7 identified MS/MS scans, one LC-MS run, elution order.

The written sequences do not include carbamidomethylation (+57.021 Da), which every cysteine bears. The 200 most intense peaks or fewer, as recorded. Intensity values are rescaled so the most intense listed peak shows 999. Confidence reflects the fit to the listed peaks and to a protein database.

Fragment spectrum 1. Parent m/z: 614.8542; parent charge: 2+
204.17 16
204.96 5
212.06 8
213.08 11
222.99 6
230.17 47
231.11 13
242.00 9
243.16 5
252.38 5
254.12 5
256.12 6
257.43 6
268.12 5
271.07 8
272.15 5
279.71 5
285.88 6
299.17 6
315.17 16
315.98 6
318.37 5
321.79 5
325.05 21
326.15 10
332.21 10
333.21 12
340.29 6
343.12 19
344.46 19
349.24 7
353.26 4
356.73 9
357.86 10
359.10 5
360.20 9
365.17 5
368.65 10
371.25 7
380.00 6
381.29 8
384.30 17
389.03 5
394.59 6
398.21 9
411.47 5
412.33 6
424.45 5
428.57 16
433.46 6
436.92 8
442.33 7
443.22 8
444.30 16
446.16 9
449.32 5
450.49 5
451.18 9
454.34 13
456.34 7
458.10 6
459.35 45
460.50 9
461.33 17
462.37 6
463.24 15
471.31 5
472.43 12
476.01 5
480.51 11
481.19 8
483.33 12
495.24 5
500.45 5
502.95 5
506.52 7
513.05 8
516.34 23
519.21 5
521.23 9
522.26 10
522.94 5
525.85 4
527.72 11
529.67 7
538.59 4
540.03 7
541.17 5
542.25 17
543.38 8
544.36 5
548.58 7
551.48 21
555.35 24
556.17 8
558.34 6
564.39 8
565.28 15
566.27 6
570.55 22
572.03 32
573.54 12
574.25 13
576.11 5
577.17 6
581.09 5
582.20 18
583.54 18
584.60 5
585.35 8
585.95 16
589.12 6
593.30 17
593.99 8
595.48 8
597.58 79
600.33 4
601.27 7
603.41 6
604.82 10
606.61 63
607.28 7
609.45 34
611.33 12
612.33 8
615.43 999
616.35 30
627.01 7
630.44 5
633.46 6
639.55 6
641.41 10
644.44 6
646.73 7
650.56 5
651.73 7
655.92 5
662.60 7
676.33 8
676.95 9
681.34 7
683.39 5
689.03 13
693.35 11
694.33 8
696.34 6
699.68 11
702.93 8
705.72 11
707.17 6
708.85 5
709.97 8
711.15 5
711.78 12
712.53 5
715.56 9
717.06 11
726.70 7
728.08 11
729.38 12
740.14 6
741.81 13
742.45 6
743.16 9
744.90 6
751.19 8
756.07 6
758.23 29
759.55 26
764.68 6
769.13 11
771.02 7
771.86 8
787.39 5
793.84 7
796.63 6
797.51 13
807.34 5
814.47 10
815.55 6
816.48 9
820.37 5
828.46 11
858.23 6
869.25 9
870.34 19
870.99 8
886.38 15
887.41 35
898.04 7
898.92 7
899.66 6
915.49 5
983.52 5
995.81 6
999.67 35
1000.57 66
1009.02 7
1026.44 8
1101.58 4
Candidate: TKLQGQIQQGK
Posterior probability: 98%
Mods: none
Taxon: Caenorhabditis elegans
Assigned peaks: y2 (204.17) | b2-H2O (212.06) | b2-NH3 (213.08) | b2 (230.17) | y3 (332.21) | b3 (343.12) | b4 (471.31) | y7 (758.23) | y8 (886.38) | y9 (999.67)

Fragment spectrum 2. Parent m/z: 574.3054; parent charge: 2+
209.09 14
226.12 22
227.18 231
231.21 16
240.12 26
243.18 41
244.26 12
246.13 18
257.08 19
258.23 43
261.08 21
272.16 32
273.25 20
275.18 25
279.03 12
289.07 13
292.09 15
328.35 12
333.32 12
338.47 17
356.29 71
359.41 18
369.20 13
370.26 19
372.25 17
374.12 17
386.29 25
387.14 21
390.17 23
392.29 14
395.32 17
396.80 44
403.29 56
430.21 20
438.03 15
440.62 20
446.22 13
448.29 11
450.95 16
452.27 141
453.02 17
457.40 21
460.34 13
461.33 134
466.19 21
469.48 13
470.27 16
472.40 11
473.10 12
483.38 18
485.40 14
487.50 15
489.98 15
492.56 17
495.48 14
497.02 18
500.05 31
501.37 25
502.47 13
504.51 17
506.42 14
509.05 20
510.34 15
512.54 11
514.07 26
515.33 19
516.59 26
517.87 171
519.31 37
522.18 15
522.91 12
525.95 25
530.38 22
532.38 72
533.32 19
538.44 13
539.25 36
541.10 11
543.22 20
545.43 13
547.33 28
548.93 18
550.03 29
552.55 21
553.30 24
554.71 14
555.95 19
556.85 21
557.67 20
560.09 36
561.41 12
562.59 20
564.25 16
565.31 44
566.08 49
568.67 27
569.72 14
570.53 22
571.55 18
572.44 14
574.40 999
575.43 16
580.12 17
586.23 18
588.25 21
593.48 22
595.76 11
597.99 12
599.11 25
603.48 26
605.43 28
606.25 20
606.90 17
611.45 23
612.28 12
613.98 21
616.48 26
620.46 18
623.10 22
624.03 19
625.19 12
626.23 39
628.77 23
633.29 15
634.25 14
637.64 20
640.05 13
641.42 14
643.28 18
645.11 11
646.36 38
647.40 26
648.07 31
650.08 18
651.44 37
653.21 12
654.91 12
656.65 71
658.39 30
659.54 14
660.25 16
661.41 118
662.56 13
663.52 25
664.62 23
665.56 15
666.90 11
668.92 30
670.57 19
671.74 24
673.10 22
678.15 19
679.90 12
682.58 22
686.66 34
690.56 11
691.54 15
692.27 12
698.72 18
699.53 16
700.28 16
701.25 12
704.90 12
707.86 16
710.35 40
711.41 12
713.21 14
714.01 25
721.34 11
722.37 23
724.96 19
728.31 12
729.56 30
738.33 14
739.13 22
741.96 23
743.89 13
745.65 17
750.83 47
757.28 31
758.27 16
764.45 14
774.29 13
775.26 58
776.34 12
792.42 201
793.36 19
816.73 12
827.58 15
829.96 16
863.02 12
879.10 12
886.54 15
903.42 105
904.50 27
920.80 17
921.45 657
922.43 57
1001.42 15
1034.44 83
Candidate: LIEMEEKQK
Posterior probability: 99%
Mods: none
Assigned peaks: b2 (227.18) | y2 (275.18) | b3 (356.29) | y3 (403.29) | y7-H2O^2 (452.27) | y7^2 (461.33) | y8^2 (517.87) | y4 (532.38) | y4 13C (533.32) | y5 (661.41) | y5 13C (662.56) | y6 (792.42) | y6 13C (793.36) | y7-H2O (903.42) | y7 (921.45) | y7 13C (922.43) | y8 (1034.44)

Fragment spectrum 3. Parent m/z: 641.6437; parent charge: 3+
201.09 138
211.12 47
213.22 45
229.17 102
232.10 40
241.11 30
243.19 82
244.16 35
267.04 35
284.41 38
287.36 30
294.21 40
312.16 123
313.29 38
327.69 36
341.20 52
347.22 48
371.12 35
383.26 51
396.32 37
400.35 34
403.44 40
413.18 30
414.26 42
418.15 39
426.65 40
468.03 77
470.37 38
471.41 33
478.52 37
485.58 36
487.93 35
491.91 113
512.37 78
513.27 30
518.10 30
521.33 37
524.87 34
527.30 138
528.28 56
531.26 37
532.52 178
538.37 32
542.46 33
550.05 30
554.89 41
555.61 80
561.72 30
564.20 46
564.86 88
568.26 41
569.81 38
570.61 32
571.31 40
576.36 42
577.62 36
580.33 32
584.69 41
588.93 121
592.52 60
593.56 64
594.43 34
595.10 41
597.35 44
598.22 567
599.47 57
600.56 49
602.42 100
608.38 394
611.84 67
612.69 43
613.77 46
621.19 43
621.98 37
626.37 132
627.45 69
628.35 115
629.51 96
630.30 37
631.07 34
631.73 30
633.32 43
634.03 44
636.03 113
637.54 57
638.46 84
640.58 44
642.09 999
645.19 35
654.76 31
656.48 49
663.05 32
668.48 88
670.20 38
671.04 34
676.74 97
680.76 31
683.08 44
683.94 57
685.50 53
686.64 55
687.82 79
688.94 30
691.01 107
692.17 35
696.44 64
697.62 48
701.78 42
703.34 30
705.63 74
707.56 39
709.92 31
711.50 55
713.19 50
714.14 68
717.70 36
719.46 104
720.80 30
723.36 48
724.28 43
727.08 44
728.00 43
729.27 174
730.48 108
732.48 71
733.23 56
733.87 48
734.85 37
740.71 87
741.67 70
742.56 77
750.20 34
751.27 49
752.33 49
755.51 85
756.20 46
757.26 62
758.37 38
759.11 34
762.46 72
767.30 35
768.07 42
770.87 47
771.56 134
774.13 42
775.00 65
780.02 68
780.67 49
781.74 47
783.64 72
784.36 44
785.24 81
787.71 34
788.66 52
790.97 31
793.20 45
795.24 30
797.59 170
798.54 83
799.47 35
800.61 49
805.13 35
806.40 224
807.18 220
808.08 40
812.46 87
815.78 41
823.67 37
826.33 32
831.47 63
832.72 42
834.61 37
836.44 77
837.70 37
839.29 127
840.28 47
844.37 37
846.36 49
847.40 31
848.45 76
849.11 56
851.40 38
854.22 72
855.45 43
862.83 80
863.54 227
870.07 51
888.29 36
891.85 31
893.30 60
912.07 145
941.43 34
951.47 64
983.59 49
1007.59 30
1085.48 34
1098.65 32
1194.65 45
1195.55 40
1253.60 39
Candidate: TPLACADPDKEVVHEEL
Posterior probability: 99%
Mods: only the fixed ones
Taxon: Caenorhabditis elegans
Assigned peaks: y2-H2O (243.19) | b3 (312.16) | b4 (383.26) | y8^2 (491.91) | y4 (527.30) | y4 13C (528.28) | y10^2 or b16^3 (598.22) | y16^3 or y5-H2O (608.38) | y5 (626.37) | y5 13C (627.45) | y12^2 (691.01) | b7 (729.27) | y13^2 (770.87) | y14^2 (806.40) | b8 (826.33) | y7-H2O (836.44) | y15^2 (862.83) | b9 (941.43) | y10 (1194.65) | y10 13C (1195.55)

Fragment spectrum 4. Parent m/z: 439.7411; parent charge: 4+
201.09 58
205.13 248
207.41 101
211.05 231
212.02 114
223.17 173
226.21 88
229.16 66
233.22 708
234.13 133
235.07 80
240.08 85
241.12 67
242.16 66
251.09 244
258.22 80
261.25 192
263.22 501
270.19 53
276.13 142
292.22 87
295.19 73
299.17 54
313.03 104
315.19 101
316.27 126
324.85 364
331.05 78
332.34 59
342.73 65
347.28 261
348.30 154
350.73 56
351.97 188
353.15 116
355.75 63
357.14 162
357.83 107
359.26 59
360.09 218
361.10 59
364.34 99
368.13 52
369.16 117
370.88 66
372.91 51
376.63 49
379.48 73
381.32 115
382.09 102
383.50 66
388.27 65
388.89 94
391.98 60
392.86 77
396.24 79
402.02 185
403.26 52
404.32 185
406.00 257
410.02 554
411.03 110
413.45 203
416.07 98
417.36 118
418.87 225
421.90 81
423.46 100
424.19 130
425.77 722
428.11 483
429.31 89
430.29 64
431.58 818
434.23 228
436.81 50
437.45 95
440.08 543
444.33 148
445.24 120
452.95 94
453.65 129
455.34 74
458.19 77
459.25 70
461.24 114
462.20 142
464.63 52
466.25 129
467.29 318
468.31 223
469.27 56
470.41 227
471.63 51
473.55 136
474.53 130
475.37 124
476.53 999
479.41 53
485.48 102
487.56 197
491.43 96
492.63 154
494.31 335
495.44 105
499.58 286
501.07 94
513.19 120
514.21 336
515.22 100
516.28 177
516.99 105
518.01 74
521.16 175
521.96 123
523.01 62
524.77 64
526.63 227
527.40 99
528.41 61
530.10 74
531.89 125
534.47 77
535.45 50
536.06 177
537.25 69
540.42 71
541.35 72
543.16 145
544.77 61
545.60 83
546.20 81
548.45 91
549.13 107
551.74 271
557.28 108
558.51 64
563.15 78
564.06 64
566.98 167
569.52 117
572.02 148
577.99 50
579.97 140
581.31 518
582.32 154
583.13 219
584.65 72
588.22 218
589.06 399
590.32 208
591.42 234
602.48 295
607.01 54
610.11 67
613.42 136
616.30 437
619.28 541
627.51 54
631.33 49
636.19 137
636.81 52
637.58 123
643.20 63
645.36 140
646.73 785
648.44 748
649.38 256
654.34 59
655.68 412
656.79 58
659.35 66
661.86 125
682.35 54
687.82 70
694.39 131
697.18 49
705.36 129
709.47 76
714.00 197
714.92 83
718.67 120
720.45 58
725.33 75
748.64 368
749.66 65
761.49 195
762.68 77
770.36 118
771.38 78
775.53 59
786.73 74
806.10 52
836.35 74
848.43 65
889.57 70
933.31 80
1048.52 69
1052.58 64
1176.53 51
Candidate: FIGEQEYKLPFKTR
Posterior probability: 95%
Mods: none
Taxon: Caenorhabditis elegans
Assigned peaks: a2 (233.22) | b2 (261.25) | y2 (276.13) | y5^2 (324.85) | y3 (404.32) | b7^2 (434.23) | b12^3 (494.31) | b5-H2O (557.28) | y9^2 (591.42) | y5 (648.44) | y5 13C (649.38) | y10^2 (655.68) | y12^2 (748.64) | y6 (761.49) | y6 13C (762.68) | y7 (889.57) | y8 (1052.58)

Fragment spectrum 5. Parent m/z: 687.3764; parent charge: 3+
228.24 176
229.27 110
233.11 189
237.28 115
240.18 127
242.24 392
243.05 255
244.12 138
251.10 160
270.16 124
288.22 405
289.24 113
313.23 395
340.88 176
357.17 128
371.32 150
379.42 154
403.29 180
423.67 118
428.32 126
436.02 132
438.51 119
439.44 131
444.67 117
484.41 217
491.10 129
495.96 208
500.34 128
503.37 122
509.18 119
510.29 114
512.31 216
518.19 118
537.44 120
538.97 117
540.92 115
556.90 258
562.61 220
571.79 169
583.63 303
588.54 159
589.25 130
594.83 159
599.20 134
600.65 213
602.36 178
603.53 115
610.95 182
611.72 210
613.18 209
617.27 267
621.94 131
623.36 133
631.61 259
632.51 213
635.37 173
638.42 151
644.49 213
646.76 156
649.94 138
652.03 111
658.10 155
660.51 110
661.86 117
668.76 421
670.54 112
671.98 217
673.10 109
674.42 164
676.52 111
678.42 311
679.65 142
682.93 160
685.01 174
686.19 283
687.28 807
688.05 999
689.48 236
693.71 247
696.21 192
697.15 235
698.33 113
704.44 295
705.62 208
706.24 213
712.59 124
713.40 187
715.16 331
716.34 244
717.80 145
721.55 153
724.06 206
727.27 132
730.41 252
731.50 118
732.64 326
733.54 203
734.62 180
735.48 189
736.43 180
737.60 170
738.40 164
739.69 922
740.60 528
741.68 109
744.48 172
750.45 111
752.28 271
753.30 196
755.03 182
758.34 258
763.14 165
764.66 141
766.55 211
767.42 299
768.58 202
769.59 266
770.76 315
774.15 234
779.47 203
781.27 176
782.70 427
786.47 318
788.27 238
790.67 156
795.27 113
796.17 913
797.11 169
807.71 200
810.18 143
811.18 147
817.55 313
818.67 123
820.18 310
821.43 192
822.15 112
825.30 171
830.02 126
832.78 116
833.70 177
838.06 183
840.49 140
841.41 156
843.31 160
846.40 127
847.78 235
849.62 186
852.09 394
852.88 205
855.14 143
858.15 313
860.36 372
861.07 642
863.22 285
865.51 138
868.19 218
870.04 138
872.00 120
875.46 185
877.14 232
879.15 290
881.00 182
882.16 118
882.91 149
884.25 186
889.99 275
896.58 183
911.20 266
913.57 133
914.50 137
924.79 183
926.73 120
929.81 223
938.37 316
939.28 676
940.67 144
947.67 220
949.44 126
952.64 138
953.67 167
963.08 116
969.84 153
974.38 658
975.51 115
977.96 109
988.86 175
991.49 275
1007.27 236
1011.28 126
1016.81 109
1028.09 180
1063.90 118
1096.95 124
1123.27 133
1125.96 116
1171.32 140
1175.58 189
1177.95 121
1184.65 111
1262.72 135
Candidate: LAGVELSQSGQQFLAKDLR
Posterior probability: 99%
Mods: none
Assigned peaks: b3 (242.24) | y2 (288.22) | y3 (403.29) | y10^2 (588.54) | y5 (602.36) | y13^2 (739.69) | y14^2 (796.17) | y15^2 (860.36) | y17^2 (938.37) | y18^2 (974.38) | y11 (1262.72)

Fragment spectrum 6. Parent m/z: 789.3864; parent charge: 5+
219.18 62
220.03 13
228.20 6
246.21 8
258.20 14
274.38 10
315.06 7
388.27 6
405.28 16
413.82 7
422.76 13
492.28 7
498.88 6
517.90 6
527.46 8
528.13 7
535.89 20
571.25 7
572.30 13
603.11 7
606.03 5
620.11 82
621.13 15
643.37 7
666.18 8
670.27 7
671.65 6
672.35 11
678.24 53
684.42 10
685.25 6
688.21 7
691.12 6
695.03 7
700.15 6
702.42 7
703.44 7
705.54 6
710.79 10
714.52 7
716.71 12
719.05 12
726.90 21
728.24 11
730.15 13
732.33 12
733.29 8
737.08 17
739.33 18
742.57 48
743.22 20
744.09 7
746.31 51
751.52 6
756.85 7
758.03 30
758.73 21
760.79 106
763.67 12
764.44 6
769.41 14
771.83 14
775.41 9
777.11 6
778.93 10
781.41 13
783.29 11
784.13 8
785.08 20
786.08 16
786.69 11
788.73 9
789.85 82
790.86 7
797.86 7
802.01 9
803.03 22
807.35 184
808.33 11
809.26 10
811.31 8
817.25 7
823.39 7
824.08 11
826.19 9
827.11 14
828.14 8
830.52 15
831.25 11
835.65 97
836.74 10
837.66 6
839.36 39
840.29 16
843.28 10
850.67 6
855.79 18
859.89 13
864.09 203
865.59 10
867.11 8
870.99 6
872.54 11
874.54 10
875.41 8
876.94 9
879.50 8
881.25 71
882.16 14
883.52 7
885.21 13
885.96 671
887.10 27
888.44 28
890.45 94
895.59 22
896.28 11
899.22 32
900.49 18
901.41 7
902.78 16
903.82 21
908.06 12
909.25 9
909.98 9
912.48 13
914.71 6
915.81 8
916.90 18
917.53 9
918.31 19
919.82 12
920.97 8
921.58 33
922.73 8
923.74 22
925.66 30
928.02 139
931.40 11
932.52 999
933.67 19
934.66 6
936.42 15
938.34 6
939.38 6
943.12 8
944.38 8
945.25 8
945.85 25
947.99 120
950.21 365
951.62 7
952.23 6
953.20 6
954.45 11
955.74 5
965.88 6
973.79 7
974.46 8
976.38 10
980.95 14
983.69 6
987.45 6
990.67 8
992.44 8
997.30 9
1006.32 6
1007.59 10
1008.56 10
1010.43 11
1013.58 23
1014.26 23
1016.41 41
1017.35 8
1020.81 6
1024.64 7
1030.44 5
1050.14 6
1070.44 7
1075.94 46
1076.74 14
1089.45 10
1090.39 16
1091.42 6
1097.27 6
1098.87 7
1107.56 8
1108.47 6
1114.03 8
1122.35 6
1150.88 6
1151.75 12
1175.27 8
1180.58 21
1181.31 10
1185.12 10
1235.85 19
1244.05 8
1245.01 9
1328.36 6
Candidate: FAWSNLWGGREYGLQFHDTYFEPAPEVTEALRR
Posterior probability: 95%
Mods: none
Taxon: Caenorhabditis elegans
Assigned peaks: b2 (219.18) | y9^2 (535.89) | y11^2 (620.11) | y18^3 (726.90) | y13^2 (758.03) | y20^3 (807.35) | y14^2 (839.36) | b7-NH3 (888.44) | y15^2 (890.45) | y23^3 (923.74) | y26^3 (1013.58) | y30^3 (1180.58)

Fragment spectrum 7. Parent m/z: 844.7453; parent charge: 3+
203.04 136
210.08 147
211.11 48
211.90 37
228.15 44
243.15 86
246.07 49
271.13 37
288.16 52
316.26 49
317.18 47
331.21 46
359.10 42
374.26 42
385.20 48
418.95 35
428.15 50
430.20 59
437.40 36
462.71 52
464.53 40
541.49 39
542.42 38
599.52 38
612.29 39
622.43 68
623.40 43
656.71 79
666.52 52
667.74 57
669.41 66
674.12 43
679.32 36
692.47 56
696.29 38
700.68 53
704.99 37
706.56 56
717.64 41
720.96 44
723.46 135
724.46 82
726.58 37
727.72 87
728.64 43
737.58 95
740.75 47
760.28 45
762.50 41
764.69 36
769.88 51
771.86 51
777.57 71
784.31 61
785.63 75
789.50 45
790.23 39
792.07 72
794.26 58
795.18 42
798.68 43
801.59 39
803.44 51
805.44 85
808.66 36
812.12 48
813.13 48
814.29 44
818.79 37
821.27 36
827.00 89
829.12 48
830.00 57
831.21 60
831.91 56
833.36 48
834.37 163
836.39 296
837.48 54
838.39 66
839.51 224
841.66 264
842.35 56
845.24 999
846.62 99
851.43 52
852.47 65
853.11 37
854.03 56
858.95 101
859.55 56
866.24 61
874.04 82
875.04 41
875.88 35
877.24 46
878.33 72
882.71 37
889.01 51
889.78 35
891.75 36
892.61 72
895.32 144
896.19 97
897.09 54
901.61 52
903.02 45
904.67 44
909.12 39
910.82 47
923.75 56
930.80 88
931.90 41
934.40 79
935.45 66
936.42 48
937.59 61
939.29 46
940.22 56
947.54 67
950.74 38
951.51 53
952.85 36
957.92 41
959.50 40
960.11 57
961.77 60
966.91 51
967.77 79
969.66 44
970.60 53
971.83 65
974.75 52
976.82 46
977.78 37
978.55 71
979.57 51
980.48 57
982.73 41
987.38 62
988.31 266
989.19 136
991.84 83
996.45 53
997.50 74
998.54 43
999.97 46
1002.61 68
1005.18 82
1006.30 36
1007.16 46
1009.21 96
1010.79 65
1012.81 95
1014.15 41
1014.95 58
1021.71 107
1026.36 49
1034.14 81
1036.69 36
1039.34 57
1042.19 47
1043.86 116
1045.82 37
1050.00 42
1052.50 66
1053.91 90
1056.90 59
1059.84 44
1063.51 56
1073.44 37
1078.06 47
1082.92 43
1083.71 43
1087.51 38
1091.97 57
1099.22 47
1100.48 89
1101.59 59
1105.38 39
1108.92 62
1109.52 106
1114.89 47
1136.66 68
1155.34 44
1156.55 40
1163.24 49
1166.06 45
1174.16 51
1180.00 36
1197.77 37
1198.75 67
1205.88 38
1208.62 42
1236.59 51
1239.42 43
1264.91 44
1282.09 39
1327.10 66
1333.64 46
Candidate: AMLNQGQSNDFEDFVLTTFKAR
Posterior probability: 95%
Mods: none
Taxon: Caenorhabditis elegans
Assigned peaks: b2 (203.04) | y2 (246.07) | b3 (316.26) | y3 (374.26) | b4 (430.20) | y5 (622.43) | y6 (723.46) | y6 13C (724.46) | y12^2 (737.58) | y7 (836.39) | y7 13C (837.48) | y15^2 (895.32) | y16^2 (959.50) | y17^2 (988.31) | y19^2 (1109.52) | y10 (1197.77)

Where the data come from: The sample was taken from Caenorhabditis elegans. Sample conditions: strain: N2; genotype: wild type; material: whole worms; time: young adult; extract: amyloid enrichment (water-recovered, NaCl-precipitated insoluble fraction). Enzymatic digestion was performed using trypsin. Precursors were fragmented using HCD; instrument: Orbitrap Fusion Lumos. Fragments were measured at unit resolution, so match them within 0.5 m/z.